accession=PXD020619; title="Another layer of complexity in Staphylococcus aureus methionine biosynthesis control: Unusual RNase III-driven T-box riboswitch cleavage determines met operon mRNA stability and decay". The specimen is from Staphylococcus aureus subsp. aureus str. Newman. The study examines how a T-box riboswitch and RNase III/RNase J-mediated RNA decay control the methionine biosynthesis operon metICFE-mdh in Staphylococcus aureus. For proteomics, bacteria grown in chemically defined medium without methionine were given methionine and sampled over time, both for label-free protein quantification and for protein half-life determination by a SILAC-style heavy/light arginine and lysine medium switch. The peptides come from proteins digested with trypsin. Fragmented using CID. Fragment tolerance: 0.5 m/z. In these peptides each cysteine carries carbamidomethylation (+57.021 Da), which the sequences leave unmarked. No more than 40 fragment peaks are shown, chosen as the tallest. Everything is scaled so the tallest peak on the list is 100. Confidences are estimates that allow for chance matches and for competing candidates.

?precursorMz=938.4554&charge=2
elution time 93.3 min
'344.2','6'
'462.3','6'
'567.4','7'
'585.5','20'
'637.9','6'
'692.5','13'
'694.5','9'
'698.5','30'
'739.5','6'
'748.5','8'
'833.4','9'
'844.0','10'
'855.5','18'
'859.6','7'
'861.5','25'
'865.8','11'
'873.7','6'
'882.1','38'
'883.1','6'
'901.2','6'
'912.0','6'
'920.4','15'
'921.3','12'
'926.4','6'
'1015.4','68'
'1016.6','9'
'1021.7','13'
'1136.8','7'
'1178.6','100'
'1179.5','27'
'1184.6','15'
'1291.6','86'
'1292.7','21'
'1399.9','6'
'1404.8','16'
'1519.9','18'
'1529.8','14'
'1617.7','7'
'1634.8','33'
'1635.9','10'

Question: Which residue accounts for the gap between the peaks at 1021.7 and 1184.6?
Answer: With a residue mass of 163.1, tyrosine (Y) matches the gap of 162.9.

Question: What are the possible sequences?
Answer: IKDDILYCYTEDSIK
Match probability: 99%

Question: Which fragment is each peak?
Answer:
y4 462.3
b5-H2O 567.4
b5 585.5
y6 692.5
b6 698.5
y7 855.5
b7 861.5
b14++ 865.8
y14++ 882.1
y8 1015.4
y8 M+1 1016.6
b8 1021.7
y9 1178.6
y9 M+1 1179.5
b9 1184.6
y10 1291.6
y10 M+1 1292.7
y11 1404.8
y12 1519.9
b12 1529.8
y13-NH3 1617.7
y13 1634.8
y13 M+1 1635.9

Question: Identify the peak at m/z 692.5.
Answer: mz=692.5; ion=y6; description=the last 6 residues (TEDSIK), charge 1+